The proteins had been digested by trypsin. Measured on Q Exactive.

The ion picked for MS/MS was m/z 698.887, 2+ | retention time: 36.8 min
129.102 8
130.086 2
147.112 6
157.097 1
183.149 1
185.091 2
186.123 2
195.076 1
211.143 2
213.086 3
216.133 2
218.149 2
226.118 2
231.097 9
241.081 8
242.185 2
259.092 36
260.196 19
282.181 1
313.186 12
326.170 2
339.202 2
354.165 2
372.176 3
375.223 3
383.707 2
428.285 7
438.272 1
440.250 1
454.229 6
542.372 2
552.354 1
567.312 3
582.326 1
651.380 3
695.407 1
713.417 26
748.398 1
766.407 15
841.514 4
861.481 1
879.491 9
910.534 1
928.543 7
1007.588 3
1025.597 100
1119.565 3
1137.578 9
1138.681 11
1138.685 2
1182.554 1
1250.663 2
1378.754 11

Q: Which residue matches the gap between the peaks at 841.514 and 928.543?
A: The difference is 87.029, which corresponds to serine (S), residue mass 87.032.

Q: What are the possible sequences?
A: EEIPSKPQIDIK 99%

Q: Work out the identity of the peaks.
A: 147.112: y1+ +K; 260.196: y2+ +I; 375.223: y3+ +D; 713.417: y6+ +PQI; 841.514: y7+ +K; 928.543: y8+ +S; 1025.597: y9+ +P; 1138.685: y10+ +I; 259.092: b2+ +EE; 372.176: b3+ +I; 1137.578: b10+; 1250.663: b11+ +I; 129.102: y1-H2O+; 130.086: y1-NH3+; 242.185: y2-H2O+; 695.407: y6-H2O+; 910.534: y8-H2O+; 1007.588: y9-H2O+; 241.081: b2-H2O+; 354.165: b3-H2O+; 1119.565: b10-H2O+; 231.097: a2+; 157.097: int. PS-CO; 183.149: int. IP-CO; 185.091: int. PS; 211.143: int. IP; 216.133: int. SK; 226.118: int. PQ; 313.186: int. PSK; 339.202: int. PQI; 454.229: int. PQID; 567.312: int. PQIDI; 651.380: int. PSKPQI

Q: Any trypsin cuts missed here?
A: Count: 0.